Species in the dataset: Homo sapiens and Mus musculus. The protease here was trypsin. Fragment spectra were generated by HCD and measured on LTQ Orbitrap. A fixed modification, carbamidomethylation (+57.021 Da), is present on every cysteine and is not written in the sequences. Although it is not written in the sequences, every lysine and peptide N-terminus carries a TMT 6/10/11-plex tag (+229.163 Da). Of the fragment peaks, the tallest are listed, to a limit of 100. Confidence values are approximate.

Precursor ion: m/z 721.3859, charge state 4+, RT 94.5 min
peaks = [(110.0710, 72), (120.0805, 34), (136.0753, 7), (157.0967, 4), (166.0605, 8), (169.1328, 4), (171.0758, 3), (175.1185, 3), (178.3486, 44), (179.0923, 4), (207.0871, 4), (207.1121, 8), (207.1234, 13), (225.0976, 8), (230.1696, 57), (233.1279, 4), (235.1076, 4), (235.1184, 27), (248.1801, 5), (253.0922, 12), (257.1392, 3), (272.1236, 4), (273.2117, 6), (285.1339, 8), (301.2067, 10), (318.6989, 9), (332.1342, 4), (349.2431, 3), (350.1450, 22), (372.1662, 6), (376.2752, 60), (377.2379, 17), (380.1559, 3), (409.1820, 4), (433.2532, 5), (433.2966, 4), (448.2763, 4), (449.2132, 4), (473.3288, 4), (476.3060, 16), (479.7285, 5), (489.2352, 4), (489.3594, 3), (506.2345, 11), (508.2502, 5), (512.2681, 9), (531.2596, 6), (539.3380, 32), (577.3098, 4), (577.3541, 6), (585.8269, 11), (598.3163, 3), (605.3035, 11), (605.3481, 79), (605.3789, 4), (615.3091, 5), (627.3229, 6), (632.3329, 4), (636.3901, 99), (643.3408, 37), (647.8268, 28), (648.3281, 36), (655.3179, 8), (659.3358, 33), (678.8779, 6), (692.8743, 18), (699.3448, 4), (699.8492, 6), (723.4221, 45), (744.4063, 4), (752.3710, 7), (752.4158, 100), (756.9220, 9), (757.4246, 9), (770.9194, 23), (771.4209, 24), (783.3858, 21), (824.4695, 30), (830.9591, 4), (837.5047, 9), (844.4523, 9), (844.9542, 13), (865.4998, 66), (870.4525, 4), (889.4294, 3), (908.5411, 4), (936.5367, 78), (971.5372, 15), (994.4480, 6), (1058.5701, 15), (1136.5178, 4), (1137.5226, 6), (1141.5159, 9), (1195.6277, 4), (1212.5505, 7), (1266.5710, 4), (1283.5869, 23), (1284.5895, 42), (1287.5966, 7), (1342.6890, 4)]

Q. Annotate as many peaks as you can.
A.
- H immonium, 110.0710
- F immonium, 120.0805
- Y immonium, 136.0753
- VG internal, 157.0967
- HS-H2O internal, 207.0871
- SF-CO internal, 207.1121
- PH-CO internal, 207.1234
- HS internal, 225.0976
- tag ion, 230.1696
- SF internal, 235.1076
- PH internal, 235.1184
- HD internal, 253.0922
- FH-CO internal, 257.1392
- DVG internal, 272.1236
- FH internal, 285.1339
- y3^2, 318.6989
- a1, 349.2431
- PHD internal, 350.1450
- FHS internal, 372.1662
- y1, 376.2752
- b1, 377.2379
- HDVG internal, 409.1820
- PHDV internal, 449.2132
- b2, 476.3060
- PHDVG internal, 506.2345
- y2, 539.3380
- a3, 577.3541
- b8^2, 585.8269
- y8^2, 598.3163
- PHDVGV internal, 605.3035
- b3, 605.3481
- y3, 636.3901
- b9^2, 643.3408
- b10^2, 692.8743
- y4, 723.4221
- b4, 752.4158
- b12^2, 770.9194
- b12^2 isotope, 771.4209
- y5, 824.4695
- a5, 837.5047
- b13^2, 844.4523
- b13^2 isotope, 844.9542
- b5, 865.4998
- a6, 908.5411
- b6, 936.5367
- y6, 971.5372
- y7, 1058.5701
- y8, 1195.6277
- y9, 1342.6890

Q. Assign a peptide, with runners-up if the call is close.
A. FVEFLAPHDVGVFHSFTSPYK - secure

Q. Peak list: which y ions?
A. y1, y2, y3, y4, y5, y6, y7, y8 and y9.